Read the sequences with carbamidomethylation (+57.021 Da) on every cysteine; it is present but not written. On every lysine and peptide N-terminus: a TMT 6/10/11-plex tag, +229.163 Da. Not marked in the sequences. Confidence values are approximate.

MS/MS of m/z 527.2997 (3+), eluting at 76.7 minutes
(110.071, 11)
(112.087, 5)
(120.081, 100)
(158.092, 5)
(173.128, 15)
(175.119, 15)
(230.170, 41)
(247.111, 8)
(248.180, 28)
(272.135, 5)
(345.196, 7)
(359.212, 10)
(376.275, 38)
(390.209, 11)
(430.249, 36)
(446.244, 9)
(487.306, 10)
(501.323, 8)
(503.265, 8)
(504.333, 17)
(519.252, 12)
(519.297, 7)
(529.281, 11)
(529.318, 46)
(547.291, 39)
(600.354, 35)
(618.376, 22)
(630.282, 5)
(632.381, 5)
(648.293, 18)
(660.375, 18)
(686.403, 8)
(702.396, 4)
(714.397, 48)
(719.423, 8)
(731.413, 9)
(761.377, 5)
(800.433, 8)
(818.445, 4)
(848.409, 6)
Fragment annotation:
y1 376.275
y2 504.333
y3 618.376
y4 719.423
b1 359.212
b2 430.249
b3 529.318
b4 600.354
b5 714.397
y2-NH3 487.306
y4-NH3 702.396
a3 501.323
a5 686.403
imm(F) 120.081
whole tag 230.170
Candidates:
#1 EAVANFTNQK, probability 99%
Calculated mass: 1578.8772 Da
Mass error: +0.1 ppm
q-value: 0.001
Protein: BMP-2-inducible protein kinase (Bmp2k, Q91Z96)
Observed mass: 1578.877 Da
Probable co-eluting peptide: DTTIASLEETNR, 3+, precursor 526.94. Ions: y1 175.119, y3 390.209, b2 446.244, y4 519.252, b3 547.291, y5 648.293, b4 660.375, b5 731.413, y6 761.377, b6 818.445, y7 848.409

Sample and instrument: Origin (species): Mus musculus. Lysis in urea, Lys-C/trypsin digestion, TMT10plex labelling, pooled, basic pH reverse-phase fractionation into 18 fractions, nanoLC-MS/MS on Q Exactive Plus, data-dependent acquisition. Recorded for this sample: material: primary lung fibroblasts; tmt channels: control, hypoosmotic, hyperosmotic, low temperature, high temperature (duplicates) mixed in one run. Digestion was done with trypsin. Method used for fragmentation: HCD.